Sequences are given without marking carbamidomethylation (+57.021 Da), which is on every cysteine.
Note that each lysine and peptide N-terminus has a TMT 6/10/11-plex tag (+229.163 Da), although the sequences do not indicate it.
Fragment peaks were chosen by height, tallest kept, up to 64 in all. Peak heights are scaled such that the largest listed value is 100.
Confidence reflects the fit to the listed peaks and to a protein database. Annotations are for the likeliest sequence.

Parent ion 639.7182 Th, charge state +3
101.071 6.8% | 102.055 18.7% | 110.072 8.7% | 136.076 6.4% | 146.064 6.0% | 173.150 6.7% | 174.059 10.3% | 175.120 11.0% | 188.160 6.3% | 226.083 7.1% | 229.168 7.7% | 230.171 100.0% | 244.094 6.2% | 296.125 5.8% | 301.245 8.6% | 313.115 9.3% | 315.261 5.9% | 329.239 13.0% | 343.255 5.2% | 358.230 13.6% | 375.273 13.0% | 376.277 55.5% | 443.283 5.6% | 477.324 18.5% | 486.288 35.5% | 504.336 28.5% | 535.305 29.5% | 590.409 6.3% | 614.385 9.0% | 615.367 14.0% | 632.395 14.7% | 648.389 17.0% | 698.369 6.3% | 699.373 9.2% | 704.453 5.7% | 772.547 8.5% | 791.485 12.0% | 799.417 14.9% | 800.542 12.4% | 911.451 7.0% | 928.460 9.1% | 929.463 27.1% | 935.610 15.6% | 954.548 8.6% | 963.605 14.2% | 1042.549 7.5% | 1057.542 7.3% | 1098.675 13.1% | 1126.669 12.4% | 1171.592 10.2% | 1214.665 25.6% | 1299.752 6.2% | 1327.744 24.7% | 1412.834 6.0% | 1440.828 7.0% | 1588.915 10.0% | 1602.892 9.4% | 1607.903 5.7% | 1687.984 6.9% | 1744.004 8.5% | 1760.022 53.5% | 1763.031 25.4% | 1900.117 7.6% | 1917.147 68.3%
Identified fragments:
ion	m/z
y1	376.277
y2	477.324
y3	590.409
y4	704.453
y5	791.485
y6	954.548
y9	1588.915
b1	329.239
b2	443.283
b3	800.542
b4	963.605
b5	1126.669
b7	1327.744
b8	1440.828
a1	301.245
a3	772.547
a4	935.610
a5	1098.675
a7	1299.752
a8	1412.834
parent	1917.147
imm Y	136.076
tag ion	230.171
Match: VNKYYSNLTK 0.99
Modified residues: only the fixed ones
Mass error: -0.6 ppm
Share of listed intensity explained: 45%
Bond coverage: 9 of 9
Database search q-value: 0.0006
Source protein: Eukaryotic elongation factor 2 kinase (EEF2K, O00418)
Residues: 56-65
Species: Homo sapiens
Neutral mass: 1916.133 Da
Stretches of unproven order: none

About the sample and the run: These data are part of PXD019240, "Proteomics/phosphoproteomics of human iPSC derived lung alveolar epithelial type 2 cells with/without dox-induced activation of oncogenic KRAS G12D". Sample source (organism): Homo sapiens. Recorded for this sample: strain: iPSC line with NKX2-1 GFP and SFTPC tdTomato reporters; material: iPSC-derived alveolar epithelial type 2 cells; genotype: doxycycline-inducible KRAS G12D in AAVS1; extract: whole proteome; tmt mix: doxycycline vs vehicle. The sample was digested using trypsin. Instrument for these spectra: Q Exactive HF-X. Processing: isotope clusters collapsed and converted to charge 1; other peaks left as measured.